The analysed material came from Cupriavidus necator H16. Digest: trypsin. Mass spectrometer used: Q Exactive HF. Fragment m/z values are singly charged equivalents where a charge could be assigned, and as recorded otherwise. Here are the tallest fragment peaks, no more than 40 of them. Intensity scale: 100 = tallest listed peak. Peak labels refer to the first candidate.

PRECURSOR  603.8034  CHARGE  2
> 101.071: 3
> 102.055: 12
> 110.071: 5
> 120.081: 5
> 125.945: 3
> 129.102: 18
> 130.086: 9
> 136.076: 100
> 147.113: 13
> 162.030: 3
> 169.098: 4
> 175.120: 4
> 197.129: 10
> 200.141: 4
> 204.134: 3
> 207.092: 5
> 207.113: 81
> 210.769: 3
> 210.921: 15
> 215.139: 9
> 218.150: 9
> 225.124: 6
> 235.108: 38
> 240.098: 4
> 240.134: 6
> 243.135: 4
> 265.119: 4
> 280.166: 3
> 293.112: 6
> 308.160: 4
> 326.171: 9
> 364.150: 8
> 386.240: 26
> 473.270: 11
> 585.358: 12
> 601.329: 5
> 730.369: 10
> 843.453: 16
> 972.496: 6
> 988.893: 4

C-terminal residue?
K (lysine).

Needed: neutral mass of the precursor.
From (m/z − 1.00728) × 2 we get 1205.592 Da.

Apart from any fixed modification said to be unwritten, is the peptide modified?
The answer is no.

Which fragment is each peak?
147.11 (y1+), 218.15 (y2+), 386.24 (y4+), 473.27 (y5+), 601.33 (y6+), 730.37 (y7+), 843.45 (y8+), 972.50 (y9+), 235.11 (b2+), 364.15 (b3+), 129.10 (y1-H2O+), 130.09 (y1-NH3+), 200.14 (y2-H2O+), 207.11 (a2+), 169.10 (internal-PA), 215.14 (internal-EL-CO), 225.12 (internal-EL-H2O), 240.13 (internal-PAA), 243.14 (internal-EL), 265.12 (internal-YE-CO), 293.11 (internal-YE), 101.07 (imm. Q), 102.06 (imm. E), 136.08 (imm. Y)

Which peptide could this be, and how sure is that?
- AYELEQSPAAK (confidence 0.99)

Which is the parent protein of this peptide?
Fumarate hydratase class I (fumA, Q0K8Q6), residues 35 to 45.

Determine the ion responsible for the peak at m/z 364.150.
Peak m/z 364.150 -> b3+: the first 3 residues (AYE), charge 1+.